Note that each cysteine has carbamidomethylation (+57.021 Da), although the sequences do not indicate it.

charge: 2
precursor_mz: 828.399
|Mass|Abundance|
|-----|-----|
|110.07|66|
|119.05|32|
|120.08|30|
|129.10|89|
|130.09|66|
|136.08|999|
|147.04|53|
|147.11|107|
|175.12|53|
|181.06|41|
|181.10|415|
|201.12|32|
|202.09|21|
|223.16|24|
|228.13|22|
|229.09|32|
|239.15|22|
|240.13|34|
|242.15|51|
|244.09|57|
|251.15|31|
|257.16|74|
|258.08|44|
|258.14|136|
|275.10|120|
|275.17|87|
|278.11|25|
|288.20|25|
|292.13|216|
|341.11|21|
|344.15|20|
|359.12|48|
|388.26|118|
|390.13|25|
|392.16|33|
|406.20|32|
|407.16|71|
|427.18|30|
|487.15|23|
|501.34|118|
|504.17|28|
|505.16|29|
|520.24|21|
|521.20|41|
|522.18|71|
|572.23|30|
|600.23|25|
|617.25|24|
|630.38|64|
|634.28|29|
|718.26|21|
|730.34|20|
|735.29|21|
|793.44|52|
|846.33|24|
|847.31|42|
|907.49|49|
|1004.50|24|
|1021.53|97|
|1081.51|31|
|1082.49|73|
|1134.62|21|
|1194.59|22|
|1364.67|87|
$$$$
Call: YQDDINNYELLQK [99%]
Mods: none
Calculated monoisotopic mass: 1654.7839 Da
Termini: one end was not made by the enzyme
Residues the ladder does not order: Y1-Q2
Fragment ions: [(129.10, "y1-H2O+"), (130.09, "y1-NH3+"), (136.08, "Imm-Y"), (147.11, "y1+"), (228.13, "IN internal"), (229.09, "NN internal"), (242.15, "LQ internal"), (244.09, "QD internal"), (257.16, "y2-H2O+"), (258.14, "y2-NH3+"), (275.10, "b2-NH3+"), (275.17, "y2+"), (278.11, "NY internal"), (292.13, "b2+"), (359.12, "QDD internal"), (388.26, "y3+"), (390.13, "b3-NH3+"), (392.16, "NNY internal"), (406.20, "YEL internal"), (407.16, "b3+"), (501.34, "y4+"), (504.17, "b4-H2O+"), (505.16, "b4-NH3+"), (520.24, "NYEL internal"), (521.20, "NNYE internal"), (522.18, "b4+"), (617.25, "b5-H2O+"), (630.38, "y5+"), (793.44, "y6+"), (846.33, "b7-NH3+"), (907.49, "y7+"), (1004.50, "y8-NH3+"), (1021.53, "y8+"), (1134.62, "y9+"), (1364.67, "y11+")]

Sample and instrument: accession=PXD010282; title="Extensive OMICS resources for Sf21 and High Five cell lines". Species in the dataset: Spodoptera frugiperda and Trichoplusia ni. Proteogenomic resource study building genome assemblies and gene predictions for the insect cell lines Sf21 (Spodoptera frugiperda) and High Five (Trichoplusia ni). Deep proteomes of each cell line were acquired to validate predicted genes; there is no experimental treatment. Sample details: strain: Sf21; material: cells; extract: tryptic peptides, high pH reversed-phase prefractionated; method: MaxQuant Andromeda peak list, HCD FTMS. The protein sample was treated with trypsin for digestion. Charge deconvolution was applied to those fragments whose charge was readable.